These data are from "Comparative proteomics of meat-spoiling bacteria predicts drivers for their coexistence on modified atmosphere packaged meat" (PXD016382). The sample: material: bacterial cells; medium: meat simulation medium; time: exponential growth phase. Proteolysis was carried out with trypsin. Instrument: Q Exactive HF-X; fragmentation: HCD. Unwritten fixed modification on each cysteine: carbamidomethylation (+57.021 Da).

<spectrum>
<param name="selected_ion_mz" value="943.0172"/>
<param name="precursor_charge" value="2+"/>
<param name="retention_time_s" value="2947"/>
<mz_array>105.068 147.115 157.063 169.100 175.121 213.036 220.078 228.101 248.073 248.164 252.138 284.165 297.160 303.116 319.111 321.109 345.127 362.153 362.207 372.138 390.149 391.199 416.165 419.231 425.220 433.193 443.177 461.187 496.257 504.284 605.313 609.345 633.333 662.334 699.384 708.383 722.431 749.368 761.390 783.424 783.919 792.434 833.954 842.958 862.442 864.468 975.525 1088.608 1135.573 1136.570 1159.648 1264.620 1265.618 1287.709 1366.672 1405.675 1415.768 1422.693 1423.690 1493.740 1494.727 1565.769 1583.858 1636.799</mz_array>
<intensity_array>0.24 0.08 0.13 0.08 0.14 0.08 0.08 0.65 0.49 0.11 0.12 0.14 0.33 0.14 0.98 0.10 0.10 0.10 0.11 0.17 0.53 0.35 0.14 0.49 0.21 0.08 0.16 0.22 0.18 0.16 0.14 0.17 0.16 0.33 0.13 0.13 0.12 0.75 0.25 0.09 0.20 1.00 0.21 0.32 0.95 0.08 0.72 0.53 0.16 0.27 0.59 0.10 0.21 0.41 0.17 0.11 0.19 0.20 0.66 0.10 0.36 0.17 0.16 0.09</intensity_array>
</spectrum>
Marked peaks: 175.121 y1; 284.165 b3-18; 297.160 internal-PAQ; 391.199 y3; 425.220 internal-PAQQ; 496.257 internal-PAQQA; 504.284 y4; 609.345 internal-PAQQAL; 633.333 y5; 699.384 y12-18^2; 708.383 y12^2; 761.390 y6; 783.424 y14-18^2; 783.919 y14-17^2; 792.434 y14^2; 833.954 y15-18^2; 842.958 y15^2; 862.442 y7; 975.525 y8; 1088.608 y9; 1159.648 y10; 1287.709 y11; 1415.768 y12; 1583.858 y14
Best match: LSTPAQQALLTQEISER
Reliability: almost certain, 99%
Other contenders: none in contention
Mods: none
Theoretical neutral mass: 1883.9953 Da
Precursor error: +13.0 ppm
Share of listed intensity explained: 45%
Backbone bonds with an ion: 13 of 16
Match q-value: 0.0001
Precursor neutral mass: 1884.020 Da
Further peaks fit a co-eluting peptide: SCAAAGTECLISGWGNTK/2 at m/z 941.94, with 147.115 y1; 248.073 b2; 248.164 y2; 319.111 b3; 362.207 y3; 390.149 b4; 419.231 y4; 461.187 b5; 605.313 y5; 662.334 y6; 749.368 y7; 1135.573 y10; 1264.620 y11; 1422.693 y13